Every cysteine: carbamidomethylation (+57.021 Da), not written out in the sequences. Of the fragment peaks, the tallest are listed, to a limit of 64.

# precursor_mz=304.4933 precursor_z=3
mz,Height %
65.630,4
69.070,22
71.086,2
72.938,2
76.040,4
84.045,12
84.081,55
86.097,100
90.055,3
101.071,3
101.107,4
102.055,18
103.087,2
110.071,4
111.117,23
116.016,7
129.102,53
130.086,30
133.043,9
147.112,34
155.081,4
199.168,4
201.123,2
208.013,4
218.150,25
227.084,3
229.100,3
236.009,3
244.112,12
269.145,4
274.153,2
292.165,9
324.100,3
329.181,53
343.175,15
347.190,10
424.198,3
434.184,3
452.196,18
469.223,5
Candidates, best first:
1. KYCIEAK | 99%
Elemental formula: C40H66N10O12S
Cleavages seen: 5 of 6
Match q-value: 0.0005
Order not fixed by the main ion series: K1-Y2
Peak labels: immonium E-H2O (84.05), immonium K-NH3 (84.08), immonium L/I (86.10), a1 (101.11), immonium E (102.06), y1-H2O (129.10), y1-NH3 (130.09), immonium C(cam) (133.04), y1 (147.11), y2-NH3 (201.12), y2 (218.15), b2-H2O (274.15), b2 (292.17), internal-YC (324.10), y3-H2O (329.18), y3 (347.19), a3 (424.20), b3-H2O (434.18), b3 (452.20)

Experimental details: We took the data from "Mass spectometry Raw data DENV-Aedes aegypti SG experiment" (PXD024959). The study's record names Aedes aegypti and Dengue virus. The study looks for Aedes aegypti salivary gland proteins that bind dengue virus particles. Sucrose-purified DENV2 virions were incubated with or without salivary gland extract, re-purified on a sucrose gradient and analysed by LC-MS/MS in three biological replicates. Candidate binders were then tested by RNAi in cells and mosquitoes. Proteins were cut into peptides with trypsin.